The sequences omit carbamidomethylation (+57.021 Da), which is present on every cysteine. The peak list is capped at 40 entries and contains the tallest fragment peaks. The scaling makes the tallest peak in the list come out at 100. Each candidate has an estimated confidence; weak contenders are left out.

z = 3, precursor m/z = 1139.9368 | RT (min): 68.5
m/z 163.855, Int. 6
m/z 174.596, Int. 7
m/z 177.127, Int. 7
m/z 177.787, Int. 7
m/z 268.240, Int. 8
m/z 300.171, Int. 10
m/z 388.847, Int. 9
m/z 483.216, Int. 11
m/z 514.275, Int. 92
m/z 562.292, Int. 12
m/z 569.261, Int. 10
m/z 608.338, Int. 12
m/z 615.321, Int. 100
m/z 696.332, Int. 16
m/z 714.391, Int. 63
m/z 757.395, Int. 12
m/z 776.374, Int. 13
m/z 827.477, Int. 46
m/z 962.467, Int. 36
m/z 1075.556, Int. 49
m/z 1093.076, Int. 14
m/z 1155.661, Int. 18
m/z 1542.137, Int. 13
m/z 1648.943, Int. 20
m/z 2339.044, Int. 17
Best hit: IWDVADYVIPAQGENVFFVVTNLIVTPNQR
Assignment confidence: fairly high
Modifications: none
Explained intensity: 68%
Protein: P2X purinoceptor 5 (P2RX5, Q93086)
Species: Homo sapiens
Neutral mass: 3416.789 Da
Fragment ions:
m/z 163.855, Int. 6 <n/a>
m/z 174.596, Int. 7 <n/a>
m/z 177.127, Int. 7 <n/a>
m/z 177.787, Int. 7 <n/a>
m/z 268.240, Int. 8 <n/a>
m/z 300.171, Int. 10 <b2>
m/z 388.847, Int. 9 <n/a>
m/z 483.216, Int. 11 <n/a>
m/z 514.275, Int. 92 <b4>
m/z 562.292, Int. 12 <n/a>
m/z 569.261, Int. 10 <n/a>
m/z 608.338, Int. 12 <n/a>
m/z 615.321, Int. 100 <y5>
m/z 696.332, Int. 16 <n/a>
m/z 714.391, Int. 63 <y6>
m/z 757.395, Int. 12 <n/a>
m/z 776.374, Int. 13 <n/a>
m/z 827.477, Int. 46 <y7>
m/z 962.467, Int. 36 <b8>
m/z 1075.556, Int. 49 <b9>
m/z 1093.076, Int. 14 <n/a>
m/z 1155.661, Int. 18 <y10>
m/z 1542.137, Int. 13 <n/a>
m/z 1648.943, Int. 20 <n/a>
m/z 2339.044, Int. 17 <n/a>

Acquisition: The sample was obtained from Homo sapiens. Proteins were cut into peptides with trypsin. Tandem mass spectra were obtained by HCD.